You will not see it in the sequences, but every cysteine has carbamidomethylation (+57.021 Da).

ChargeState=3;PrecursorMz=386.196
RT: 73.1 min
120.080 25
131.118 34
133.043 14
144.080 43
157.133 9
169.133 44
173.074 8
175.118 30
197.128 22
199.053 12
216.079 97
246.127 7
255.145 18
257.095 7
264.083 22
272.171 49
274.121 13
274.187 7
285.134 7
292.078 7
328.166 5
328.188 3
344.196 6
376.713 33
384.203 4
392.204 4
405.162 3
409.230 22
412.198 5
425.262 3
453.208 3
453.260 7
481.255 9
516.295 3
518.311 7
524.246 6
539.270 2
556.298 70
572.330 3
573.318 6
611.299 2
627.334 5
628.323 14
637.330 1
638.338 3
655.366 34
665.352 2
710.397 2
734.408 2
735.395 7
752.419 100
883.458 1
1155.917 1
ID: LCMPVFHPR, probability 99%
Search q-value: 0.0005
Neutral mass: 1155.566 Da
Specificity: one end was not made by the enzyme
Order not shown by the fragments: L1-C2
Assigned peaks:
- 752.419: y6+
- 556.298: y4+
- 272.171: y2+
- 169.133: int PV-CO
- 655.366: y5+
- 376.713: y6++
- 175.118: y1+
- 120.080: Imm-F
- 197.128: int PV
- 264.083: int CM-CO
- 409.230: y3+
- 255.145: y2-NH3+
- 133.043: Imm-C(cam)
- 274.121: b2+
- 481.255: int PVFH
- 285.134: int FH
- 292.078: int CM
- 735.395: y6-NH3+
- 246.127: a2+
- 344.196: int PVF
- 328.166: int MPV
- 384.203: int VFH
- 392.204: y3-NH3+
- 405.162: b3+
- 328.188: y5++
- 638.338: y5-NH3+
- 539.270: y4-NH3+
- 883.458: y7+

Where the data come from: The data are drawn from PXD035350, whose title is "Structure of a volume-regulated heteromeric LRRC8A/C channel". Species in the dataset: Homo sapiens and Mus musculus. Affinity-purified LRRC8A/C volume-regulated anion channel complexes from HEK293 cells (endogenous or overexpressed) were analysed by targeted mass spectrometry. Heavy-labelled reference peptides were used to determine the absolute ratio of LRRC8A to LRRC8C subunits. The digesting enzyme was trypsin. Instrument used: Orbitrap Exploris 480.